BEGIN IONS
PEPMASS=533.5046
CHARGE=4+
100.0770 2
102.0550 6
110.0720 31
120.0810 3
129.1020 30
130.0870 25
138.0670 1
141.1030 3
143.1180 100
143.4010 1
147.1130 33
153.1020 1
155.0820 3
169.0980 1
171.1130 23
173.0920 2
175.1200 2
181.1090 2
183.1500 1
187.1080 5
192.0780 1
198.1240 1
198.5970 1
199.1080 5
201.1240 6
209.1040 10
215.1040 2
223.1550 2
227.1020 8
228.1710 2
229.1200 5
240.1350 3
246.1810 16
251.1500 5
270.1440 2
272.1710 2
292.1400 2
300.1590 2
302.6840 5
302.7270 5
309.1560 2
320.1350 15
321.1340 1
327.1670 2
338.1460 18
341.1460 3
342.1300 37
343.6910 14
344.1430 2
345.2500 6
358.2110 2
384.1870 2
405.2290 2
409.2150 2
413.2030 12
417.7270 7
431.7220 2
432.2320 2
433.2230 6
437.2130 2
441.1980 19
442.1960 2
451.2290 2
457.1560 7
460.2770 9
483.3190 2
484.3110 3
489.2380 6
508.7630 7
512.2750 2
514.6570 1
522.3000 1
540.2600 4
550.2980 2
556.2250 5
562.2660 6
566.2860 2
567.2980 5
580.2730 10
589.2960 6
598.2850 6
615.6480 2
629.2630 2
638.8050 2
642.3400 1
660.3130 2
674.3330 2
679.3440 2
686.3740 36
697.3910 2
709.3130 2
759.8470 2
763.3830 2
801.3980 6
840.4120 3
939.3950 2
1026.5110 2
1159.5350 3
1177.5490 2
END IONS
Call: AVEAHLEKEGS(+79.97)VDPEDVVK (confident, 99%)
Monoisotopic mass: 2129.9882 Da; Explained intensity: 74%; Protein match: H/ACA ribonucleoprotein complex subunit 2 (NCU08951, Q1K6L4); Residues: 50-68
Fragment ions: 102.0550 is imm(E), 110.0720 is imm(H), 129.1020 is y1-H2O, 130.0870 is y1-NH3, 143.1180 is a2, 147.1130 is y1, 153.1020 is b2-H2O, 171.1130 is b2, 181.1090 is internal AH-CO, 187.1080 is internal VD-CO, 199.1080 is internal PE-CO, 201.1240 is internal VE-CO, 209.1040 is internal AH, 215.1040 is internal VD, 223.1550 is internal HL-CO, 227.1020 is internal PE, 228.1710 is y2-H2O, 229.1200 is internal VE, 246.1810 is y2, 251.1500 is internal HL, 300.1590 is b3, 320.1350 is internal EAH-H2O, 338.1460 is internal EAH, 342.1300 is internal DPE, 343.6910 is y6++, 344.1430 is internal EDV, 345.2500 is y3, 437.2130 is internal VEAH, 441.1980 is internal VDPE, 451.2290 is internal EAHL, 457.1560 is internal DPED, 460.2770 is y4, 674.3330 is b13-H3PO4++, 686.3740 is y6, 763.3830 is y14-H3PO4++, 801.3980 is y7, 1026.5110 is y10-H3PO4

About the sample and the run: Sample from Neurospora crassa. Sample details: strain: FGSC 2489; genotype: wild type; medium: Vogel's salts, pre-grown on 2% sucrose; treatment: D-galacturonic acid + L-rhamnose; dose: 1 mM each; time: 2 minute; extract: IMAC phosphopeptide enrichment. Digestion protease: trypsin. The instrument in this experiment was Q Exactive.